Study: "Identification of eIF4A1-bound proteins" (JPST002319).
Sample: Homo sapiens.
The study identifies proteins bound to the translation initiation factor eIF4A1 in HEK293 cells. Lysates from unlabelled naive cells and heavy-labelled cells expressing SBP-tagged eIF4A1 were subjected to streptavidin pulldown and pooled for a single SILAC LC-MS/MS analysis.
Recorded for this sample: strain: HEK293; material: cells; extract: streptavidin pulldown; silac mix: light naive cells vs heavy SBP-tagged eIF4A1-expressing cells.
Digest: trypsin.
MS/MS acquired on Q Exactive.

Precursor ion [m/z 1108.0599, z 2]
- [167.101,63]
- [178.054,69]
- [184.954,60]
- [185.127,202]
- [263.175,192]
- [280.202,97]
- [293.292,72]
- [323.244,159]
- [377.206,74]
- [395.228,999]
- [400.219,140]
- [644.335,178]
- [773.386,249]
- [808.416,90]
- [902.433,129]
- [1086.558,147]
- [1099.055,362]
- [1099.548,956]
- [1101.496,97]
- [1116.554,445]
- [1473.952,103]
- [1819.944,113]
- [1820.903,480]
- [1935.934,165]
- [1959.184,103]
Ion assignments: 185.127 y1 +R(+10) | 400.219 y4 +SGA | 644.335 y6 +IM | 773.386 y7 +E | 902.433 y8 +E | 1116.554 y10 +IT | 1820.903 y17 | 1935.934 y18 +D | 280.202 b2 +IR(+10) | 395.228 b3 +D | 1099.548 b10 | 263.175 b2-NH3 | 1099.055 p-H2O++
Proposed sequence: IR(+10)DPNQGGK(+8)DITEEIMSGAR(+10), probability 90%
Modified residues: a heavy SILAC label on R2, a heavy SILAC label on K9 and a heavy SILAC label on R20
Formula: C71[13C]18H151N19[15N]10O33S
Precursor error: -0.2 ppm
Explained intensity: 80%
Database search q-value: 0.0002
From protein: Eukaryotic translation initiation factor 4 gamma 1 (EIF4G1, Q04637)
Protein positions: 182-201
Species: Homo sapiens
Order not fixed by the main ion series: I1-R2, P4-D10, I11-T12, I15-M16, S17-A19